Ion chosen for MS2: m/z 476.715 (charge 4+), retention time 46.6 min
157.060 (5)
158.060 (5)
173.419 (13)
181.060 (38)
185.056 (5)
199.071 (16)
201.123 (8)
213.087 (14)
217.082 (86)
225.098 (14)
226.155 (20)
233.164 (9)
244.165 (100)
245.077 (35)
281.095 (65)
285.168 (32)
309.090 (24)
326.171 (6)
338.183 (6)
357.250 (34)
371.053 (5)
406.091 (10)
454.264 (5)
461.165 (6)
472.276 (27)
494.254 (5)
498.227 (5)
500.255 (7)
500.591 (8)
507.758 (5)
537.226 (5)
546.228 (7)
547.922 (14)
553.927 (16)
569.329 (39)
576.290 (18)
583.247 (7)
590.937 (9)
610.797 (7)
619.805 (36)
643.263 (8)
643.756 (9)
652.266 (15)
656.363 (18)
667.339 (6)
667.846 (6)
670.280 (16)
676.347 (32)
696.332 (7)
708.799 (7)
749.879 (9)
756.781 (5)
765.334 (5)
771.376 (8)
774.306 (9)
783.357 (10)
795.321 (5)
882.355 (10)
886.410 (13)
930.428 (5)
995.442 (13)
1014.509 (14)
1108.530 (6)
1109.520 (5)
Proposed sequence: N(+0.98)EC(+58.01)FLSHKDDSPDLPK (prob. 95%)
Mods: deamidation on N1 and carboxymethylation on C3 | Theoretical neutral mass: 1902.8306 Da | Share of listed intensity explained: 72% | Organism: Bos taurus | Stretches of unproven order: N1-E2, P15-K16
Assignments: 201.123 (internal-LS), 213.087 (internal-PD), 217.082 (a2+), 225.098 (internal-SH), 226.155 (y2-H2O+), 244.165 (y2+), 245.077 (b2+), 281.095 (internal-C(+58.01)F-CO), 285.168 (y5++), 309.090 (internal-C(+58.01)F), 326.171 (internal-PDL), 338.183 (internal-LSH), 357.250 (y3+), 406.091 (b3+), 454.264 (y4-H2O+), 472.276 (y4+), 500.255 (y13+++), 500.591 (y13+++ isotope), 507.758 (y9++), 553.927 (y14+++), 569.329 (y5+), 576.290 (y10++), 610.797 (y11-H2O++), 619.805 (y11++), 656.363 (y6+), 667.339 (y12-H2O++), 667.846 (y12-H2O++ isotope), 676.347 (y12++), 749.879 (y13++), 774.306 (b13++), 886.410 (y8+), 1014.509 (y9+)

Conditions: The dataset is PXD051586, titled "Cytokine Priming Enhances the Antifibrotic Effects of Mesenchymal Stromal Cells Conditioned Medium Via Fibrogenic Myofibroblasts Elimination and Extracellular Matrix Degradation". Derived from Homo sapiens. Conditions of this sample: strain: adipose-derived mesenchymal stromal cells; material: conditioned medium; treatment: none (resting); extract: proteins retained on 3 kDa filter. Digestion protease: trypsin. For these measurements the instrument was Orbitrap Fusion.